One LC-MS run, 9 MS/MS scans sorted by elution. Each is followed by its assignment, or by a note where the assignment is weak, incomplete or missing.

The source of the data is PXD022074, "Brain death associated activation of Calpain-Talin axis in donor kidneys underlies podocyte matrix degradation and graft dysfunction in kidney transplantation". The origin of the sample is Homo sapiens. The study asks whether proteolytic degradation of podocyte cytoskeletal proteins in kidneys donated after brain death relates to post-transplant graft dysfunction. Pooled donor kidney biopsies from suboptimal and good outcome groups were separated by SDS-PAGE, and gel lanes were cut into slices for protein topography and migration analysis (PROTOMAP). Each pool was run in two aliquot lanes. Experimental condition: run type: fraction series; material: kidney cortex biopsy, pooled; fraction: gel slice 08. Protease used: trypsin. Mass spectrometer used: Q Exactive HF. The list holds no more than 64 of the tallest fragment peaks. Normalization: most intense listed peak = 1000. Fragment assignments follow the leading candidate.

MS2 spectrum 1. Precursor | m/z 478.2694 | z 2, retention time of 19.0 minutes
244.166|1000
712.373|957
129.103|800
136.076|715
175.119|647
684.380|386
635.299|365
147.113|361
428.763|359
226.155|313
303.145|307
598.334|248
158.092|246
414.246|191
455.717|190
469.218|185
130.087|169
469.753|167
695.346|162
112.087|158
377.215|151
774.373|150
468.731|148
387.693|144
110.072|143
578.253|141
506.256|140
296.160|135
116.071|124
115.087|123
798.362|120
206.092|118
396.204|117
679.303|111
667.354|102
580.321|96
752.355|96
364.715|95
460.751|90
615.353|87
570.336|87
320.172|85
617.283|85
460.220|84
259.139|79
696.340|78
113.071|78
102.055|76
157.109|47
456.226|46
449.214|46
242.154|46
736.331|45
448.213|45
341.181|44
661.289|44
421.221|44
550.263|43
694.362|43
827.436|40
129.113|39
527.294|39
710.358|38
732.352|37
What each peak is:
ion	m/z
y1	147.113
y2	244.166
b4	414.246
b6	598.334
b7	712.373
y1-H2O	129.103
y1-NH3	130.087
y2-H2O	226.155
y3-NH3	341.181
b6-H2O	580.321
b7-H2O	694.362
b7-NH3	695.346
a1	129.113
a6	570.336
a7	684.380
precursor-NH3²⁺	469.753
imm R-NH3	112.087
Possible identities:
1. RAVSPSNPK (98%)
Mass error: -0.5 ppm

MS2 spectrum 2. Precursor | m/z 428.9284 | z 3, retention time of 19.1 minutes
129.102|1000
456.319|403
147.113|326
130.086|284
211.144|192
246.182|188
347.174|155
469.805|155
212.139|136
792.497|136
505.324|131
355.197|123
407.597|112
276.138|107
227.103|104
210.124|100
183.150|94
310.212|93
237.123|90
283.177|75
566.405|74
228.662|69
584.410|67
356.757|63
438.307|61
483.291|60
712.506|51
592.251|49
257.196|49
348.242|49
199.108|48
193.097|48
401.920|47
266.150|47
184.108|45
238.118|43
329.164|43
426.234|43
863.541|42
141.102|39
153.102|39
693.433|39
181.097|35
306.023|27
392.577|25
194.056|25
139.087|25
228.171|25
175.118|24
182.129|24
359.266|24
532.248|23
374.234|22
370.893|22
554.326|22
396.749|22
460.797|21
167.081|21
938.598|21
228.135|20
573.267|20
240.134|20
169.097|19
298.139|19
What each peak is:
ion	m/z
y1	147.113
y2	246.182
y3	359.266
y4	456.319
y4²⁺	228.662
y5	584.410
y6	712.506
y6²⁺	356.757
y8	938.598
y8²⁺	469.805
y9²⁺	505.324
b2	276.138
b3	347.174
b5	573.267
y1-H2O	129.102
y1-NH3	130.086
y2-H2O	228.171
y4-H2O	438.307
y6-NH3²⁺	348.242
y8-H2O²⁺	460.797
b2-CH4SO	212.139
b3-CH4SO	283.177
b3-H2O	329.164
precursor-CH4SO³⁺	407.597
int APE	298.139
int PLV	310.212
int PEK	355.197
int KAPE	426.234
int PEKK	483.291
int PEKKPL	693.433
Possible identities:
1. M(ox)KAPEKKPLVK (99%)
Mass error: -0.1 ppm

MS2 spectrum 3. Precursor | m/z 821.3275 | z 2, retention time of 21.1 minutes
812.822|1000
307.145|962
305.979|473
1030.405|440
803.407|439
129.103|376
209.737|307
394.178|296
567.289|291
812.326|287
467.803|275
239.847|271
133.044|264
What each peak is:
ion	m/z
y2	307.145
y3	394.178
b8	1030.405
y1-H2O	129.103
precursor-H2O²⁺	812.326
precursor-NH3²⁺	812.822
imm C(cam)	133.044
Possible identities:
1. ERDEENQEMSSC(cam)K (90%)
Mass error: -0.1 ppm

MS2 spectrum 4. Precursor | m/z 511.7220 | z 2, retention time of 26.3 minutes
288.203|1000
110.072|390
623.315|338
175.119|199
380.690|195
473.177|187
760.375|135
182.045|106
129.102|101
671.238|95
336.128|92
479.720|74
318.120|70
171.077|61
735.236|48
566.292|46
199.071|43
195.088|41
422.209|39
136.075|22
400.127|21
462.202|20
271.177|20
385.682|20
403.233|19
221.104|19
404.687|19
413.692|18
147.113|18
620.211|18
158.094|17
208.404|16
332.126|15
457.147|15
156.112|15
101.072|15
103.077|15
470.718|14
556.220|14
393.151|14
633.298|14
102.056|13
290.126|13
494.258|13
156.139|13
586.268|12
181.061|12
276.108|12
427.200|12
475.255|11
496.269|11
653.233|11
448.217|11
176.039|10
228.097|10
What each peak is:
ion	m/z
y1	175.119
y2	288.203
y3	403.233
y4	566.292
y5	623.315
y6	760.375
y6²⁺	380.690
b3	400.127
b4	457.147
b5	620.211
b6	735.236
y1-NH3	158.094
y2-NH3	271.177
b2-CH4SO	199.071
b3-CH4SO	336.128
b4-CH4SO	393.151
b6-CH4SO	671.238
precursor-CH4SO²⁺	479.720
int HG	195.088
int HGYD	473.177
imm H	110.072
imm Y	136.075
Possible identities:
1. DM(ox)HGYDIR (99%)
Mass error: +0.7 ppm

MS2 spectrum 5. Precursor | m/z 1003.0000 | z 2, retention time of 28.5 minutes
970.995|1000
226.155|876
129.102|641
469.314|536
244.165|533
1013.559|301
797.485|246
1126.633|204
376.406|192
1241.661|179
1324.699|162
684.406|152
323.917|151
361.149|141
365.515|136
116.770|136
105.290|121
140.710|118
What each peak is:
ion	m/z
y2	244.165
y4	469.314
y6	684.406
y7	797.485
y9	1013.559
y10	1126.633
y11	1241.661
y1-H2O	129.102
y2-H2O	226.155
y12-CH4SO	1324.699
precursor-CH4SO²⁺	970.995
Possible identities:
1. GKSESQM(ox)DITDINTPKPK (90%)
Mass error: +1.0 ppm

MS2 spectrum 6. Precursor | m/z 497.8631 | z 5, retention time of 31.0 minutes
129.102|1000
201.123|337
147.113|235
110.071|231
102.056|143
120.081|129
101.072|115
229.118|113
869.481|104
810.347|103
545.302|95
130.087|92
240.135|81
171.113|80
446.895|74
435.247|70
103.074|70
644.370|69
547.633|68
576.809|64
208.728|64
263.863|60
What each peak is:
ion	m/z
y1	147.113
y5	545.302
y6	644.370
y8	869.481
y8²⁺	435.247
b2	229.118
y1-H2O	129.102
y1-NH3	130.087
a2	201.123
int VA	171.113
imm Q	101.072
imm E	102.056
imm H	110.071
imm F	120.081
Possible identities:
1. VEQVKFDATSM(ox)HVKPQVAAQQK (60%)
2. something else (40%)

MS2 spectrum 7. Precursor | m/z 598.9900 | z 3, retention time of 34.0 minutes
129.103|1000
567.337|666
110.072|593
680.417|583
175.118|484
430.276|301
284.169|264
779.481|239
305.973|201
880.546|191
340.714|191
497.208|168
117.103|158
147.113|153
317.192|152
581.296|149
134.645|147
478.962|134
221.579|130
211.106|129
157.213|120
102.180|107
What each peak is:
ion	m/z
y1	175.118
y3	317.192
y4	430.276
y5	567.337
y5²⁺	284.169
y6	680.417
y6²⁺	340.714
y7	779.481
y8	880.546
b2-NH3	211.106
imm H	110.072
Possible identities:
1. VQDKDNSGATVLHLAAR (90%)
Mass error: +5.4 ppm

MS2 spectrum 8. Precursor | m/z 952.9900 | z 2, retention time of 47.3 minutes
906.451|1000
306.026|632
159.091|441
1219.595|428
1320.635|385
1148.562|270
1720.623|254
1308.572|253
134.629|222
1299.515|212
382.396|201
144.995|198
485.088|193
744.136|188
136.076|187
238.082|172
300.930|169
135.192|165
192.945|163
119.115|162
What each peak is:
ion	m/z
y9	906.451
y11	1148.562
y12	1219.595
y13	1320.635
imm W	159.091
Possible identities:
1. LAWTLTANQPSSQATTSK (60%)
2. something else (40%)

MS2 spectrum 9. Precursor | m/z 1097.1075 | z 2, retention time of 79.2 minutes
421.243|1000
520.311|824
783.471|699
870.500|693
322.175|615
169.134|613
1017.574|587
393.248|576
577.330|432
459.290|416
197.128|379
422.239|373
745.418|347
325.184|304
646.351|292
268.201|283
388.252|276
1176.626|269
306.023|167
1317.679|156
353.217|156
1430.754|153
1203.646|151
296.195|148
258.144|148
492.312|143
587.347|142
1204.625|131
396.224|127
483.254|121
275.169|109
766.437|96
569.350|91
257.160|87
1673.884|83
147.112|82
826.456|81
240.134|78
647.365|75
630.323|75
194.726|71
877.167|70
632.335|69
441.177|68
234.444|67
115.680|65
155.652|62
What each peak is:
ion	m/z
y1	147.112
y2	275.169
y3	388.252
y4	459.290
y5	587.347
y7	783.471
y8	870.500
y9	1017.574
y10	1203.646
y11	1317.679
y12	1430.754
y15	1673.884
b3	322.175
b4	421.243
b5	520.311
b6	577.330
b11	1176.626
y2-H2O	257.160
y2-NH3	258.144
y7-NH3	766.437
b7-H2O	646.351
b8-H2O	745.418
a2	197.128
a4	393.248
a5	492.312
int PVV	296.195
int PVQ	325.184
int PVVG	353.217
int PVQA	396.224
Possible identities:
1. (pyro)-QIPVVGSVLNWFSPVQALQK (99%)
Mass error: +0.5 ppm